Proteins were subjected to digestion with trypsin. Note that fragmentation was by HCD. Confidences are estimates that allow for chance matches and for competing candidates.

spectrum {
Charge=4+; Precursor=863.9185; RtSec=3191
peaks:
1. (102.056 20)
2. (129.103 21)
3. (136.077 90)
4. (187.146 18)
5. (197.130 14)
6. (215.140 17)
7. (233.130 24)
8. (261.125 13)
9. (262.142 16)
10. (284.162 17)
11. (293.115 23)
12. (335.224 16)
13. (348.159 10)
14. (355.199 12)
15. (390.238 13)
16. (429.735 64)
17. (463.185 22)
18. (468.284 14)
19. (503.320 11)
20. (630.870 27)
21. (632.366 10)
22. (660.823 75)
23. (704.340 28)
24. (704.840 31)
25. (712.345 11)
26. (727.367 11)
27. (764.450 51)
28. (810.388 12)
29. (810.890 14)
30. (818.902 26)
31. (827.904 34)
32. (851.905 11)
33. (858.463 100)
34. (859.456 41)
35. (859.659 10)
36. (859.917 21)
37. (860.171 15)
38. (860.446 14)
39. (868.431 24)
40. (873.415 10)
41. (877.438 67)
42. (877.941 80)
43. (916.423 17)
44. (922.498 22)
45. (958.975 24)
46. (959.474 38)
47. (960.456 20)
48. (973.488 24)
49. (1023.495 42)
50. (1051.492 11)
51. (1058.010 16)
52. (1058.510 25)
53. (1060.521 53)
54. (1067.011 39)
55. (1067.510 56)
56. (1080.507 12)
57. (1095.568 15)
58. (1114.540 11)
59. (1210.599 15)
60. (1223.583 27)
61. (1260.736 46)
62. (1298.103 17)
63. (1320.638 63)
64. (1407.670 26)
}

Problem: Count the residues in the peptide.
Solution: It has 30 residues.

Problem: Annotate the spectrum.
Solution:
* 262.142 = y2 +DK
* 390.238 = y3 +K
* 503.320 = y4 +L
* 632.366 = y5 +E
* 858.463 = y7 +PE
* 429.735 = y7^2+
* 973.488 = y8 +D
* 1060.521 = y9 +S
* 1223.583 = y10 +Y
* 1320.638 = y11 +P
* 660.823 = y11^2+
* 1407.670 = y12 +S
* 704.340 = y12^2+
* 1051.492 = y18^2+
* 810.388 = y28^4+
* 215.140 = b2 +IT
* 827.904 = b15^2+
* 877.438 = b16^2+ +V
* 958.975 = b17^2+ +Y
* 1023.495 = b18^2+ +E
* 1067.011 = b19^2+ +S
* 1298.103 = b23^2+
* 129.103 = y1-H2O
* 197.130 = b2-H2O
* 284.162 = b3-H2O
* 818.902 = b15-H2O^2+
* 868.431 = b16-H2O^2+
* 1058.010 = b19-H2O^2+
* 1058.510 = b19-NH3^2+
* 187.146 = a2
* 859.659 = p-NH3^4+
* 233.130 = int. PY-CO
* 261.125 = int. PY
* 293.115 = int. YE
* 348.159 = int. SPY
* 463.185 = int. PYSD
* 102.056 = imm E
* 136.077 = imm Y
* 704.840 = y12^2+ isotope
* 859.917 = p-NH3^4+ isotope
* 860.171 = p-NH3^4+ 2nd isotope
* 877.941 = b16^2+ isotope
* 959.474 = b17^2+ isotope
* 1067.510 = b19^2+ isotope

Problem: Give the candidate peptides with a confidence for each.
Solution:
- ITSPDKPRPMPMDTSVYESPYSDPEELKDK	99%